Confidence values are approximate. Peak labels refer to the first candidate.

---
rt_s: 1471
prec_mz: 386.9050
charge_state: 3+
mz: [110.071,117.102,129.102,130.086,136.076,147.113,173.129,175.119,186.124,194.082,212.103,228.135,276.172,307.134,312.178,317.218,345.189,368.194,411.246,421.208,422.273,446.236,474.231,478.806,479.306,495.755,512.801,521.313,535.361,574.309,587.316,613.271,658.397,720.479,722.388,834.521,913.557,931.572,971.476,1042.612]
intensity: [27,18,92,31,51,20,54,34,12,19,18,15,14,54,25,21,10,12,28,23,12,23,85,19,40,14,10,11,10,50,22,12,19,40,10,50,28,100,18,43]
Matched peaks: 147.113: y1; 422.273: y3; 535.361: y4; 720.479: y6; 834.521: y7; 931.572: y8; 228.135: b2; 129.102: y1-H2O; 130.086: y1-NH3; 1042.612: y9-NH3
Top candidate: VQPNGKIFKK (almost certain)
Elemental formula: C54H91N15O13
Intensity explained: 35%
Backbone bonds with an ion: 6 of 9
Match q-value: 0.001
Order taken from the database: V1-Q2, G5-K6, F8-K9
Probable co-eluting peptide: RTSEIYVHR/3 at m/z 387.54, with 175.119: y1; 312.178: y2; 345.189: b3; 411.246: y3; 474.231: b4; 574.309: y4; 587.316: b5

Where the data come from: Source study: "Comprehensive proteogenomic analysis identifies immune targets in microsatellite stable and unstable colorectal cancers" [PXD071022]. Sample from Homo sapiens. Frozen tumour tissue was homogenised and lysed in CHAPS. MHC I complexes were immunoprecipitated with W6/32, eluted with acid and peptides desalted on C18 stage tips. Runs used a nanoLC Aurora 25 cm C18 column with a 106 min gradient on an Orbitrap Ascend in DDA mode. Sample details: material: primary tumor tissue (colon); clinical group: gastrointestinal stromal tumor; extract: HLA class I peptides (W6/32 immunoprecipitation). Data were acquired on peptides that had not been treated with a protease. Run on Orbitrap Ascend.